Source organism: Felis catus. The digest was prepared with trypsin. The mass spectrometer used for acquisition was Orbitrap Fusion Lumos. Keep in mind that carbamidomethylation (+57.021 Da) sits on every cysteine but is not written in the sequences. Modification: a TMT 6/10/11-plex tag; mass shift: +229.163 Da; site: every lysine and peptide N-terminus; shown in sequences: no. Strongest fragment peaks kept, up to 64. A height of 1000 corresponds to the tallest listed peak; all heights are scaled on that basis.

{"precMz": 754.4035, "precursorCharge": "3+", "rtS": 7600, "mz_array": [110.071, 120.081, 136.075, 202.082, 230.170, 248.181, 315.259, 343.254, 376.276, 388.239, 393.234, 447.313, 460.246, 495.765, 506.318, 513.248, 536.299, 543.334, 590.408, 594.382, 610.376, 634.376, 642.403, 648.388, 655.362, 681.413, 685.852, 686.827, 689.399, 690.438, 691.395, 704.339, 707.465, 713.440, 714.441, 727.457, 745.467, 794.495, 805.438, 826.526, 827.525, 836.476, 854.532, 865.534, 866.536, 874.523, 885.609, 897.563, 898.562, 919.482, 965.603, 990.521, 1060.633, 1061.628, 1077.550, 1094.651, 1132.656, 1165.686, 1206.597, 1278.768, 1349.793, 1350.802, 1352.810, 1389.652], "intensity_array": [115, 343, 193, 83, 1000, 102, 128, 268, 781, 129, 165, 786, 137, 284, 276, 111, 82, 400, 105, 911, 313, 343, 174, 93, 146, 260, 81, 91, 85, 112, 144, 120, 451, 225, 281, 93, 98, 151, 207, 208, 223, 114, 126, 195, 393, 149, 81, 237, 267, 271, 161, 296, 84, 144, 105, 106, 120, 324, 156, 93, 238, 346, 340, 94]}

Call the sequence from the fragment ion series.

Given a precursor m/z of 754.4035 and a charge of 3+, the neutral mass equals 2260.189 Da.

y series (read from the C-terminus; start 19.018, water plus a proton):
y1 376.276: +357.258 = K(+229.16)
y2 447.313: +71.037 = A
y3 594.382: +147.069 = F
y4 707.465: +113.083 = L/I
y5 854.532: +147.067 = F
Mass difference, last y ion to MH+: 1406.66 = an unread stretch

Reading the b ions from the N-terminus, with a proton (1.007) as the start:
b1 393.234: +392.227 = Y with the terminal +229.16
b2 506.318: +113.084 = L/I
b3 634.376: +128.058 = Q
b4 691.395: +57.019 = G
b5 805.438: +114.043 = N
b6 919.482: +114.044 = N
b7 990.521: +71.039 = A
b8 1077.550: +87.029 = S
b9 1206.597: +129.047 = E

Across the two ladders, b 1206.597 to the complement of y 854.532: 201.07 = tentatively N + S, order unknown

Result: YLQGNNASE{201.07}FLFAK, incomplete where a mass is shown. Mass does not tell L from I, so L stands for either.

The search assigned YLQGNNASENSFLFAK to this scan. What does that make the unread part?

NS accounts for the 201.07 gap (calc. 201.075).
Total: 2260.189 Da calculated, 2260.189 Da from the precursor.

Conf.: 99%
Assignments: immonium F 120.081, immonium Y 136.075, intact tag 230.170, y1 376.276, b1 393.234, y2 447.313, b2 506.318, y3 594.382, b3 634.376, y4-NH3 690.438, b4 691.395, y4 707.465, b5 805.438, y5 854.532, b6 919.482, b7 990.521, b8 1077.550, b9 1206.597, b11-H2O 1389.652
Another precursor seems to contribute: LAEVALAYAK [z=2] - b3 543.334, y3 610.376, b4 642.403, y4 681.413, b5 713.440, y5 794.495, b6 826.526, y6 865.534, b7 897.563